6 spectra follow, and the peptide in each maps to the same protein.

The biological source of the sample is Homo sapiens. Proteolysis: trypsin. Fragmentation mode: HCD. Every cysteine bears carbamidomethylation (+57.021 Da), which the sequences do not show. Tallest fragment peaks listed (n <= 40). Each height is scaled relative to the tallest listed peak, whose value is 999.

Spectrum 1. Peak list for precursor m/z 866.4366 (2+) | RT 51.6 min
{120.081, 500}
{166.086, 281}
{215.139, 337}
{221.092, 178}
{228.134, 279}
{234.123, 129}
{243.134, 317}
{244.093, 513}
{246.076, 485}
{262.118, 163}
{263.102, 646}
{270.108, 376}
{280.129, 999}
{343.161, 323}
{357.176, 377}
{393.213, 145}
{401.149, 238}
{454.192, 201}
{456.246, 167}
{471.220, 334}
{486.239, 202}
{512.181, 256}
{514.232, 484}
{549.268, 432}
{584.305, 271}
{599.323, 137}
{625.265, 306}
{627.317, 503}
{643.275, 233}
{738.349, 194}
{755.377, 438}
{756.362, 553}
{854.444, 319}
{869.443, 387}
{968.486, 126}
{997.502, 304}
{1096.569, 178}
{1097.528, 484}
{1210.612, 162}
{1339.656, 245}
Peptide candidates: {"IEPGDMLLQVNEINF": 0.99}
What each peak is: 166.086 = y(1); 280.129 = y(2); 393.213 = y(3); 243.134 = b(2); 643.275 = b(6); 756.362 = b(7); 869.443 = b(8); 997.502 = b(9); 1096.569 = b(10); 1210.612 = b(11); 1339.656 = b(12); 262.118 = y(2)-H2O; 263.102 = y(2)-NH3; 625.265 = b(6)-H2O; 738.349 = b(7)-H2O; 215.139 = a(2); 228.134 = int QV; 244.093 = int NE; 270.108 = int PGD; 343.161 = int VNE; 357.176 = int NEI; 401.149 = int PGDM; 456.246 = int VNEI; 471.220 = int QVNE; 514.232 = int PGDML; 627.317 = int PGDMLL; 120.081 = F immonium

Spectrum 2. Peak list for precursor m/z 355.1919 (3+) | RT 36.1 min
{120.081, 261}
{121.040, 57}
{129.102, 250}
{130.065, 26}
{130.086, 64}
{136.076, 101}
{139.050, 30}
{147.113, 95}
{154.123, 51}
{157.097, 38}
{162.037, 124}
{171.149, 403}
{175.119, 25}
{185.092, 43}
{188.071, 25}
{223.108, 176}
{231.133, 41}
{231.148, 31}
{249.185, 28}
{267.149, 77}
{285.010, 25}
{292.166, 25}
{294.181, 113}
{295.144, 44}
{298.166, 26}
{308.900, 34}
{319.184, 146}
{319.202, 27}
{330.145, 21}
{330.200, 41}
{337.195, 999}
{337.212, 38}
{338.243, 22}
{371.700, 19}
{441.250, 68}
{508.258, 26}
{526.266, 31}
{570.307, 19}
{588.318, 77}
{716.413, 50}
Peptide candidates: {"PSYKFFFK": 0.99}
What each peak is: 147.113 = y(1); 294.181 = y(2); 441.250 = y(3); 588.318 = y(4); 716.413 = y(5); 185.092 = b(2); 129.102 = y(1)-H2O; 130.086 = y(1)-NH3; 570.307 = y(4)-H2O; 330.145 = b(3)-H2O; 157.097 = a(2); 526.266 = int SYKF; 120.081 = F immonium; 136.076 = Y immonium

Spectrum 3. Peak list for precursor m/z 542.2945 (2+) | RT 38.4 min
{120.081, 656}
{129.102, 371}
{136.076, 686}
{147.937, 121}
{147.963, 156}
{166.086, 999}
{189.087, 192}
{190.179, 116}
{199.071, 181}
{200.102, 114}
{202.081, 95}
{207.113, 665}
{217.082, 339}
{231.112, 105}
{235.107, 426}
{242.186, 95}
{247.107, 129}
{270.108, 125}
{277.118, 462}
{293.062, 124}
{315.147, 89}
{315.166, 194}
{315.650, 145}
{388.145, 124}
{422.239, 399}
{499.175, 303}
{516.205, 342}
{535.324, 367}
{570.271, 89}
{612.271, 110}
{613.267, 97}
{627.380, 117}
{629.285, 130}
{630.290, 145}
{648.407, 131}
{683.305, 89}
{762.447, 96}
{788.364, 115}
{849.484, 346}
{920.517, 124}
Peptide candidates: {"YASNLLKAGF": 0.99}
What each peak is: 166.086 = y(1); 422.239 = y(4); 535.324 = y(5); 648.407 = y(6); 762.447 = y(7); 849.484 = y(8); 920.517 = y(9); 235.107 = b(2); 207.113 = a(2); 202.081 = int SN; 242.186 = int LK; 315.166 = int SNL; 120.081 = F immonium; 136.076 = Y immonium

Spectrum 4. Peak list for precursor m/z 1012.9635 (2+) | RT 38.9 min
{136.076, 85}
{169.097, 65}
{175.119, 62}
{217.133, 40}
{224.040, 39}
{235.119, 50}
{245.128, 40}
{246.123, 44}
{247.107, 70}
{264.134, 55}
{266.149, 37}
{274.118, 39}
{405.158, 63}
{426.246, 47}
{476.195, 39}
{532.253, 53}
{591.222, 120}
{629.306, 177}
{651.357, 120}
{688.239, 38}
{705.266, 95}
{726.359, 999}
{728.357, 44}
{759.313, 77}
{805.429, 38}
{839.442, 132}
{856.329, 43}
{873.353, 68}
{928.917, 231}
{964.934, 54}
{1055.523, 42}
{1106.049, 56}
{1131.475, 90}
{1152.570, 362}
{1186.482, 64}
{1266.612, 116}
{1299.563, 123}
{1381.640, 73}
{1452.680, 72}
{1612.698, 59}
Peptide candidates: {"PAPFCADNPSELPPPMER": 0.99}
What each peak is: 175.119 = y(1); 532.253 = y(4); 629.306 = y(5); 726.359 = y(6); 839.442 = y(7); 1055.523 = y(9); 1152.570 = y(10); 1266.612 = y(11); 1381.640 = y(12); 1452.680 = y(13); 1612.698 = y(14); 928.917 = y(16)++; 169.097 = b(2); 266.149 = b(3); 759.313 = b(7); 873.353 = b(8); 1186.482 = b(11); 1299.563 = b(12); 856.329 = b(8)-NH3; 217.133 = int PF-CO; 245.128 = int PF; 405.158 = int PFC; 476.195 = int APFC; 591.222 = int PFCAD; 705.266 = int PFCADN

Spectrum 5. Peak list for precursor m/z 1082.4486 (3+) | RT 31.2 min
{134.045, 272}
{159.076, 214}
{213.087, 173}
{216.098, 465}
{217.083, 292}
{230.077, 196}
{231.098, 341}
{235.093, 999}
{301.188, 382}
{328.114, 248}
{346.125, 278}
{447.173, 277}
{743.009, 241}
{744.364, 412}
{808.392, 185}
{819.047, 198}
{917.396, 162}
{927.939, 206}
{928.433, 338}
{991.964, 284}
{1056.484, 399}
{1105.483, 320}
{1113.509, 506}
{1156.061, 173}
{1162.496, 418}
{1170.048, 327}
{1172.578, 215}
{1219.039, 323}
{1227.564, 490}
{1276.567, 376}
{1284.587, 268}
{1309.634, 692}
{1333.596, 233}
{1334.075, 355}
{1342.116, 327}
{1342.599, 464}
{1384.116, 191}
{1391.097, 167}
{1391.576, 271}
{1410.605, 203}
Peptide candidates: {"TGGIGDSRPPSFHPHAGGGS[+79.9663]QENLDNDTETD": 0.99}
What each peak is: 134.045 = y(1); 235.093 = y(2); 159.076 = b(2); 216.098 = b(3); 744.364 = b(8); 1172.578 = b(12); 1309.634 = b(13); 1105.483 = b(22)++; 1162.496 = b(23)++; 1219.039 = b(24)++; 1276.567 = b(25)++; 1391.097 = b(27)++; 217.083 = y(2)-H2O; 346.125 = y(3)-H2O; 447.173 = y(4)-H2O; 927.939 = b(20)-H3PO4++; 991.964 = b(21)-H3PO4++; 1056.484 = b(22)-H3PO4++; 1113.509 = b(23)-H3PO4++; 1170.048 = b(24)-H3PO4++; 1227.564 = b(25)-H3PO4++; 1284.587 = b(26)-H3PO4++; 1342.116 = b(27)-H3PO4++; 213.087 = int TE-H2O; 230.077 = int DN; 231.098 = int TE; 928.433 = b(20)-H3PO4++ isotope

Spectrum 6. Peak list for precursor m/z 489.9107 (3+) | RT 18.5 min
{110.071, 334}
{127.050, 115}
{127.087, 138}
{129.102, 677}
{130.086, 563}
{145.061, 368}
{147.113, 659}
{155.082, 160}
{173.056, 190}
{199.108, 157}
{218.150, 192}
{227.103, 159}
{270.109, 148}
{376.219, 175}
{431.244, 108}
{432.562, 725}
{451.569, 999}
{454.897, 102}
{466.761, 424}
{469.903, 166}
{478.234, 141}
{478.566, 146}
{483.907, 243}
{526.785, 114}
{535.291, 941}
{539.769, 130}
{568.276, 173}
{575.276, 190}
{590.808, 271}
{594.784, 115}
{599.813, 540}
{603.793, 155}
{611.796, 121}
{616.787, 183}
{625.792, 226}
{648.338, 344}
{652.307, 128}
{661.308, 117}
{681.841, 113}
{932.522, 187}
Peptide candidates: {"DGPEHATRLN[+0.9840]GTAK": 0.95}
What each peak is: 147.113 = y(1); 218.150 = y(2); 376.219 = y(4); 431.244 = y(8)++; 932.522 = y(9); 466.761 = y(9)++; 535.291 = y(10)++; 599.813 = y(11)++; 648.338 = y(12)++; 432.562 = y(12)+++; 451.569 = y(13)+++; 173.056 = b(2); 270.109 = b(3); 625.792 = b(12)++; 661.308 = b(13)++; 129.102 = y(1)-H2O; 130.086 = y(1)-NH3; 590.808 = y(11)-H2O++; 616.787 = b(12)-H2O++; 652.307 = b(13)-H2O++; 145.061 = a(2); 483.907 = p-H2O+++; 127.087 = int GP-CO; 155.082 = int GP; 199.108 = int PE-CO; 227.103 = int PE; 110.071 = H immonium

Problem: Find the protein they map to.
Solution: Segment polarity protein dishevelled homolog DVL-3 (DVL3, Q92997).

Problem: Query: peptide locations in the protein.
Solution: PSYKFFFK (40-47), PAPFCADNPSELPPPMER (88-105), TGGIGDSRPPSFHPHAGGGSQENLDNDTETD (106-136), DGPEHATRLNGTAK (150-163), IEPGDMLLQVNEINF (293-307), YASNLLKAGF (467-476).

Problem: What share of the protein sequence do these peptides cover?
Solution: 96 of 716 residues, which is 13%.